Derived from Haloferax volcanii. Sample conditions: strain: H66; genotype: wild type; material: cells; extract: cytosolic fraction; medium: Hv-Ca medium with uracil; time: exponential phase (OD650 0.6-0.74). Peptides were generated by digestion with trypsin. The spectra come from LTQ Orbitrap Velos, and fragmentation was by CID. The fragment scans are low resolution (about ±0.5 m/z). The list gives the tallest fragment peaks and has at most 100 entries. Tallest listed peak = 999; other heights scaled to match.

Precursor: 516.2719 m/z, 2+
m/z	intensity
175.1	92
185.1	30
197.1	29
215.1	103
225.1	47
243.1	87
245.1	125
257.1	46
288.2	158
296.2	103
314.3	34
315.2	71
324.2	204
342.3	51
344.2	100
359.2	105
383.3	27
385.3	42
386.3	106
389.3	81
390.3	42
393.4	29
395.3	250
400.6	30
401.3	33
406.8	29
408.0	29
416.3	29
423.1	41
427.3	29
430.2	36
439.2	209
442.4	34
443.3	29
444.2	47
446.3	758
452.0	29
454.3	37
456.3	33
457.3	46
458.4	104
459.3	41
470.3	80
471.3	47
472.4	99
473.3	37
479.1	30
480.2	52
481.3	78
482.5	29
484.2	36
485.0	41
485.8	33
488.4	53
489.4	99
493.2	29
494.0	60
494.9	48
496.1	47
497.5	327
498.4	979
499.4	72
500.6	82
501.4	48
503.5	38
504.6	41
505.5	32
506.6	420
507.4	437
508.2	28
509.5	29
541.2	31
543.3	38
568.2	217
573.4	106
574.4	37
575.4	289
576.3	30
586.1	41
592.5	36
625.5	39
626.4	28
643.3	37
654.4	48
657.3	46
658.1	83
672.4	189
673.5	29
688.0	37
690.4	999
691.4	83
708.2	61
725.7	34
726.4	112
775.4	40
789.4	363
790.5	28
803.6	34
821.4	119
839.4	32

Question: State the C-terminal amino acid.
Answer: Arginine (R)

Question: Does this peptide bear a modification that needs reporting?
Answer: Modifications to report: none.

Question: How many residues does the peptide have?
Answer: 9 residues in total.

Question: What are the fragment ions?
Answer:
y1 175.1
a2 215.1
b2-H2O 225.1
b2 243.1
y2 288.2
a3 314.3
b3-H2O 324.2
b3 342.3
y3 389.3
y7++ 395.3
b4-H2O 439.2
y4 446.3
b4 457.3
parent-H2O++ 507.4
b5-H2O 568.2
y5 575.4
y5 M+1 576.3
b6 643.3
y6 690.4
y6 M+1 691.4
b7-H2O 726.4
y7 789.4
y7 M+1 790.5
b8-H2O 839.4

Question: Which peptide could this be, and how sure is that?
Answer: ELVDEGTIR, 99%

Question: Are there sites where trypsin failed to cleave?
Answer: Missed cleavages: none.

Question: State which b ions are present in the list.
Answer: b2, b3, b4 and b6.

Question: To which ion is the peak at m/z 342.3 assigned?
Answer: Peak m/z 342.3 -> b3: the first 3 residues (ELV), charge 1+.